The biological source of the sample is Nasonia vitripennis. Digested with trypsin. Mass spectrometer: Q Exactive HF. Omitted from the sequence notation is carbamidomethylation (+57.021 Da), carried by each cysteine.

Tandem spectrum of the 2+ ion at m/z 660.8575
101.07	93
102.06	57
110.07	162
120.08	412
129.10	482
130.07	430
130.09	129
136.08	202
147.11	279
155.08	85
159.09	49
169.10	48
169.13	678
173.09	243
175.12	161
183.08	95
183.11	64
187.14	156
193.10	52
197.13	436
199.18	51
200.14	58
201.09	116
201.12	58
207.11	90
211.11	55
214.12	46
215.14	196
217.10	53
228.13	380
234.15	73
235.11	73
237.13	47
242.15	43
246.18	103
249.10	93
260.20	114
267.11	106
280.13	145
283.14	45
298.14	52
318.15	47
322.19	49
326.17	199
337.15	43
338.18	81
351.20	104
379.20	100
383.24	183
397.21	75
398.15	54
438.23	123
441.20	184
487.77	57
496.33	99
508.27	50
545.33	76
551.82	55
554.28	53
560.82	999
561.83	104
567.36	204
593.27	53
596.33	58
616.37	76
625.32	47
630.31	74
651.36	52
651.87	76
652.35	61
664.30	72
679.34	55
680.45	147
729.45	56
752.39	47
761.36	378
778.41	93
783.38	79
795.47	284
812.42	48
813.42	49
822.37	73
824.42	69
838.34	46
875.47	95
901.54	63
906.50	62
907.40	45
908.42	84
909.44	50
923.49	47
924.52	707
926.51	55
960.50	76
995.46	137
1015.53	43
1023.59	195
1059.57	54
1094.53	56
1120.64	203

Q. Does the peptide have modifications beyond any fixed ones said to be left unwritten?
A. No, nothing to report.

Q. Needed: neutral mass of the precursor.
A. Applying (m/z − 1.00728) × 2 yields 1319.700 Da.

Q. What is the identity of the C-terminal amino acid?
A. It is lysine (K).

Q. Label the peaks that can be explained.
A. {"y1 +K": 147.11, "y2 +V": 246.18, "y3 +H": 383.24, "y4 +L": 496.33, "y5 +A": 567.36, "y6 +I": 680.45, "y7 +D": 795.47, "y8 +E": 924.52, "y9 +V": 1023.59, "y10 +P": 1120.64, "y10 2+": 560.82, "b2 +EA": 201.09, "b3 +P": 298.14, "b4 +V": 397.21, "y1-H2O": 129.10, "y1-NH3": 130.09, "y8-H2O": 906.50, "y10-H2O 2+": 551.82, "b2-H2O": 183.08, "b3-H2O": 280.13, "b4-H2O": 379.20, "a1": 102.06, "a2": 173.09, "prec-NH3 2+": 652.35, "internal ALH": 322.19, "internal PVE": 326.17, "internal PVED": 441.20, "internal PVEDI": 554.28, "internal PVEDIA": 625.32, "imm(H)": 110.07}

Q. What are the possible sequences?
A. EAPVEDIALHVK
Conf.: very likely, 90%
Other possibilities: none
Apparently also in the isolation window: LNVSFPATGCQK, charge 2, m/z 661.33; its peaks: b2 228.13, y5 593.27, y7 761.36, y9 995.46, y10 1094.53